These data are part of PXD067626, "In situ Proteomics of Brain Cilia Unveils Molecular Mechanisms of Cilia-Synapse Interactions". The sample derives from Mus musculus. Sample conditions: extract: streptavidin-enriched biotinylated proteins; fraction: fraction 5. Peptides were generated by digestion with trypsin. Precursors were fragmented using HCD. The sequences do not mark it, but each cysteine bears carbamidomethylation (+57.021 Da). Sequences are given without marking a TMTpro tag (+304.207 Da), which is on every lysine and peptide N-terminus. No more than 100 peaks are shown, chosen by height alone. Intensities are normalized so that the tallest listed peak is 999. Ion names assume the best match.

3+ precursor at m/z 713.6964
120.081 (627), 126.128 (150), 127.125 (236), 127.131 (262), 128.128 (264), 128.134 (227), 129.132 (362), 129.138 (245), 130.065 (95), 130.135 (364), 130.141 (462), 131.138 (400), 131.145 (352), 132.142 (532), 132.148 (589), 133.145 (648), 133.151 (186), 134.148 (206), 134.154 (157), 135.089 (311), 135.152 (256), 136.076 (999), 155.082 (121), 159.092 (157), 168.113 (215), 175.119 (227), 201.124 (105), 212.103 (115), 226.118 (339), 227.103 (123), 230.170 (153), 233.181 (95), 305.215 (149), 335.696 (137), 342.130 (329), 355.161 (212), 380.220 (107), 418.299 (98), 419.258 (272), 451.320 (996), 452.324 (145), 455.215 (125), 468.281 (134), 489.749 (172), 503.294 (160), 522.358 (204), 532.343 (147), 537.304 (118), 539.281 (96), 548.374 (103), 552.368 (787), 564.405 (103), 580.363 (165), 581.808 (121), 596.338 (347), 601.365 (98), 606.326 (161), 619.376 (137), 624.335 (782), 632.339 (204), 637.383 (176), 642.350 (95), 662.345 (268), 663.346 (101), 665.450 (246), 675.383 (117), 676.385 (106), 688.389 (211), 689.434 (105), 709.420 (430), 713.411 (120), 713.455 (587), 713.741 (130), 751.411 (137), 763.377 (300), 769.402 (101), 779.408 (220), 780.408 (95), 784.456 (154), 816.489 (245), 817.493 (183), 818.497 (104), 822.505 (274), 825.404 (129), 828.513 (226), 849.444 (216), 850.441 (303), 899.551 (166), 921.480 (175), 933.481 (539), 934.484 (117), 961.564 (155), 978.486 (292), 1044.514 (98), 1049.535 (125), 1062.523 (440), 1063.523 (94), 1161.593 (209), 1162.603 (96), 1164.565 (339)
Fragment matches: 126.13 (reporter), 127.13 (reporter), 127.13 (reporter), 128.13 (reporter), 128.13 (reporter), 129.13 (reporter), 129.14 (reporter), 130.14 (reporter), 130.14 (reporter), 131.14 (reporter), 131.15 (reporter), 132.14 (reporter), 132.15 (reporter), 133.15 (reporter), 133.15 (reporter), 134.15 (reporter), 134.15 (reporter), 135.15 (reporter), 175.12 (y1), 305.22 (tag ion), 355.16 (int PQE), 503.29 (y4), 537.30 (b2), 596.34 (a3), 606.33 (b3-H2O), 624.34 (b3), 632.34 (y5), 763.38 (y6), 849.44 (b5), 933.48 (y8), 934.48 (y8 M+1), 978.49 (b6), 1044.51 (y9-H2O), 1062.52 (y9), 1063.52 (y9 M+1), 1161.59 (y10), 1162.60 (y10 M+1)
Leading candidate: TMSPQEVEGLMEQTVR [confident]
Elemental formula: C83[13C]7H152N22[15N]2O31S2; Theoretical neutral mass: 2138.0672 Da; Matched intensity: 44%; Bonds covered: 10 of 15; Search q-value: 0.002